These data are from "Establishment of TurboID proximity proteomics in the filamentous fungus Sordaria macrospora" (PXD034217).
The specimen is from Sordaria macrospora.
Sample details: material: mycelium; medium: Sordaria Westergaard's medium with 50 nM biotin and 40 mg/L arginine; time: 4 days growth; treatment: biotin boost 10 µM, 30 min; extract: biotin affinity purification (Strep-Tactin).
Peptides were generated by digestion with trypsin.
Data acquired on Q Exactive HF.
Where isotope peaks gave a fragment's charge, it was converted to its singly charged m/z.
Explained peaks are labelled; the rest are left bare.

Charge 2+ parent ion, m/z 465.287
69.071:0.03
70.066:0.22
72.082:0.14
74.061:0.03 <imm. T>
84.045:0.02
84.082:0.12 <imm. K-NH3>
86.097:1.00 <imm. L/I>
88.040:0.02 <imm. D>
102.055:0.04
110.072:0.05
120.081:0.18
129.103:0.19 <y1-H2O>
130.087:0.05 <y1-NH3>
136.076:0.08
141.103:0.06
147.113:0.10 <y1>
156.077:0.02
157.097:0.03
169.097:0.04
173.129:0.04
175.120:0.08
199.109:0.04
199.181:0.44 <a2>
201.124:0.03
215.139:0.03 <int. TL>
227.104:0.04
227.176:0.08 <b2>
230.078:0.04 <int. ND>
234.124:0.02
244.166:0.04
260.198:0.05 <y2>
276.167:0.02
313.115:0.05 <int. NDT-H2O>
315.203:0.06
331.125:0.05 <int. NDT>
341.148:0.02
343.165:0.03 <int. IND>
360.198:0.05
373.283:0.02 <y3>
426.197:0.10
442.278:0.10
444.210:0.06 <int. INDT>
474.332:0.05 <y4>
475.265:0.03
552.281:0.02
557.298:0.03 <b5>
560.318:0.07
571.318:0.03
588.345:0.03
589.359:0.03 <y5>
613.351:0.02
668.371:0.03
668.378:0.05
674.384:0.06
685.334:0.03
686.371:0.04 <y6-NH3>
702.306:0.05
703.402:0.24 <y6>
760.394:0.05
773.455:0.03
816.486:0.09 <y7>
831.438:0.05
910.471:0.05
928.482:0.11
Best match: IINDTLIK
How sure: 0.99
Bonds covered: 7 of 7 | Observed mass: 928.559 Da